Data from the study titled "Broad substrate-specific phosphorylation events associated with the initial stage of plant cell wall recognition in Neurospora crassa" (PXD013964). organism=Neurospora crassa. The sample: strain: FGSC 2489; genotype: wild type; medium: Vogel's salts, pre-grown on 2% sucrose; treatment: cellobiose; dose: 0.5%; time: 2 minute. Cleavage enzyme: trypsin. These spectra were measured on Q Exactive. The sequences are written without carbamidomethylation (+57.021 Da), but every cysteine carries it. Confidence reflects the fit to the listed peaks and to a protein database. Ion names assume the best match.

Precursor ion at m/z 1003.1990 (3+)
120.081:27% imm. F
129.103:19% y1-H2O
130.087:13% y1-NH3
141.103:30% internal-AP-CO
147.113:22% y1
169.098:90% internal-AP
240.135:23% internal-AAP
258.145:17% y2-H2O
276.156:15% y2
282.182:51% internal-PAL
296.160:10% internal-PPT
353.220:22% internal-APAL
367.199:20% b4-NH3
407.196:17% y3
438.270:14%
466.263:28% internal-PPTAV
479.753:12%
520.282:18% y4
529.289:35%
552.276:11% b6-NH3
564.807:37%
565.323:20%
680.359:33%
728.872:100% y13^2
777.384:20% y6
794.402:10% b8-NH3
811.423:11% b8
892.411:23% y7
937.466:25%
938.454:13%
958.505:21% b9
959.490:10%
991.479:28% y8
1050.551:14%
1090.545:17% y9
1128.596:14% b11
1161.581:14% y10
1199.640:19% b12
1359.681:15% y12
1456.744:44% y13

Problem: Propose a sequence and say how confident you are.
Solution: LVGNNALEFVAAPALAPPTAVVDQELMEK (confidence 99%)

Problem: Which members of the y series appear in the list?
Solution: y1, y2, y3, y4, y6, y7, y8, y9, y10, y12 and y13.

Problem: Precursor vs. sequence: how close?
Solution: Compared with the calculated m/z (1003.1985), the error amounts to +0.5 ppm.

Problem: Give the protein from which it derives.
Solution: GTP-binding nuclear protein GSP1/Ran (ran, Q7RVL0), residues 165 to 193.

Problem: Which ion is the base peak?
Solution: Assignment for m/z 728.872: y13^2, i.e. the last 13 residues (PPTAVVDQELMEK), charge 2+.